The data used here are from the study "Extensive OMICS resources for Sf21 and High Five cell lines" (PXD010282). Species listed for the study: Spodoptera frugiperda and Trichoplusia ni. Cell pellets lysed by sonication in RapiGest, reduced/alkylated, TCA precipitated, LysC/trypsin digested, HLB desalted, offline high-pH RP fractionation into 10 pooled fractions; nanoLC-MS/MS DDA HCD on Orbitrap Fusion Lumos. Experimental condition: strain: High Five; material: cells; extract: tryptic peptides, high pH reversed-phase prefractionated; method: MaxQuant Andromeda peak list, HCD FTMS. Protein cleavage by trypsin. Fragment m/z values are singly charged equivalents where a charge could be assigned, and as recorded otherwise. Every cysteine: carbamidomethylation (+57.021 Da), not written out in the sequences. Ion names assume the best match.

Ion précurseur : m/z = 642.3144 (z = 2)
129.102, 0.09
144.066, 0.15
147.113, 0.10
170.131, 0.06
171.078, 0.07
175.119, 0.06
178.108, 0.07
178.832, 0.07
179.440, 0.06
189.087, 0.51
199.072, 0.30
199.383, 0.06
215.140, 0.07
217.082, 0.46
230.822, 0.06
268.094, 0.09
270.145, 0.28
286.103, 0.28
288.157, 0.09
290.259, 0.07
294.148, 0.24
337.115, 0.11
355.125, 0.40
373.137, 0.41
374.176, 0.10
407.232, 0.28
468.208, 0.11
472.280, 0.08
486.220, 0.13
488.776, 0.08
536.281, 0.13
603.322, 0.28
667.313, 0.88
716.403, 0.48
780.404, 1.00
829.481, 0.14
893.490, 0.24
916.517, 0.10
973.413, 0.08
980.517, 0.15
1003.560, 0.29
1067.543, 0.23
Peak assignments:
| m/z | ion |
|---|---|
| 147.113 | y1 |
| 294.148 | y2 |
| 407.232 | y3 |
| 536.281 | y4 |
| 667.313 | y5 |
| 780.404 | y6 |
| 893.490 | y7 |
| 980.517 | y8 |
| 1067.543 | y9 |
| 217.082 | b2 |
| 129.102 | y1-H2O |
| 472.280 | y4-CH4SO |
| 603.322 | y5-CH4SO |
| 716.403 | y6-CH4SO |
| 829.481 | y7-CH4SO |
| 916.517 | y8-CH4SO |
| 199.072 | b2-H2O |
| 286.103 | b3-H2O |
| 373.137 | b4-H2O |
| 486.220 | b5-H2O |
| 189.087 | a2 |
| 270.145 | int. SSL-H2O |
| 288.157 | int. SSL |
| 374.176 | int. IME |
Peptide call: DTSSLIMELM(+15.99)K
Est. probability: 0.99
Other candidates: none close
Chemical formula: C53H94N12O20S2; Calculated monoisotopic mass: 1282.6149 Da; Mass error: -0.5 ppm; Bonds covered: 9 of 10; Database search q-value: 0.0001; Observed mass: 1282.614 Da